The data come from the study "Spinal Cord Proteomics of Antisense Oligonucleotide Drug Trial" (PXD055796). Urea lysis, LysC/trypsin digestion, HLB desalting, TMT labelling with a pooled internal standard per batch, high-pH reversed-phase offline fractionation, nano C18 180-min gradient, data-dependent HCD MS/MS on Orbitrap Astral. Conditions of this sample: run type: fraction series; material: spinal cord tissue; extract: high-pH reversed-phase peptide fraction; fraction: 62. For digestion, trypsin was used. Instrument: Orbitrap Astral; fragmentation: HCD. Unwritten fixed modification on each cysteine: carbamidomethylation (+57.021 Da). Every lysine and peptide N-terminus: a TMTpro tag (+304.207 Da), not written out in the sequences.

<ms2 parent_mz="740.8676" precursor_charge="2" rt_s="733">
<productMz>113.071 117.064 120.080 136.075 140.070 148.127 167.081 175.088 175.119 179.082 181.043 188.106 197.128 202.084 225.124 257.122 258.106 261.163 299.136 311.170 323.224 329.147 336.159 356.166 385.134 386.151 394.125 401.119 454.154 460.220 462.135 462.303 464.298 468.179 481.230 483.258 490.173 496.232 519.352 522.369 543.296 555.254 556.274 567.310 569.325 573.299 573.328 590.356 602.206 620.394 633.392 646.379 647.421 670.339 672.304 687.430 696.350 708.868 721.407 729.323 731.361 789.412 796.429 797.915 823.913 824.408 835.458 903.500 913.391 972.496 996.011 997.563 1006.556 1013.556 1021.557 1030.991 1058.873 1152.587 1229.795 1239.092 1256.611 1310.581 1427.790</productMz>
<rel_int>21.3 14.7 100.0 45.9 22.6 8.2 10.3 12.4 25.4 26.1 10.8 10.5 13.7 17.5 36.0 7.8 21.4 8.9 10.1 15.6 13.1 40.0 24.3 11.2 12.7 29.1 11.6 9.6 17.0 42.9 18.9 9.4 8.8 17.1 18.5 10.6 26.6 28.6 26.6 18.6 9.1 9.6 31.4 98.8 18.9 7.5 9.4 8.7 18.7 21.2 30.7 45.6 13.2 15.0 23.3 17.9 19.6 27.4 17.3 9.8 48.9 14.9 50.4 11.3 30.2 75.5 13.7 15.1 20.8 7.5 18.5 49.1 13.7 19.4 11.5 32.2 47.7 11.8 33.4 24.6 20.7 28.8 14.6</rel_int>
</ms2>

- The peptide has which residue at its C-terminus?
  Tyrosine (Y).

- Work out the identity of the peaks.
  329.147 y2 +FY; 567.310 b2 +DF; 696.350 b3 +E; 824.408 b4 +Q; 1152.587 b7 +QLS; 120.080 immonium F; 136.075 immonium Y

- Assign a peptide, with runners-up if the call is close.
  * DFEQQLSFY (0.90)

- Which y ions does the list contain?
  y2.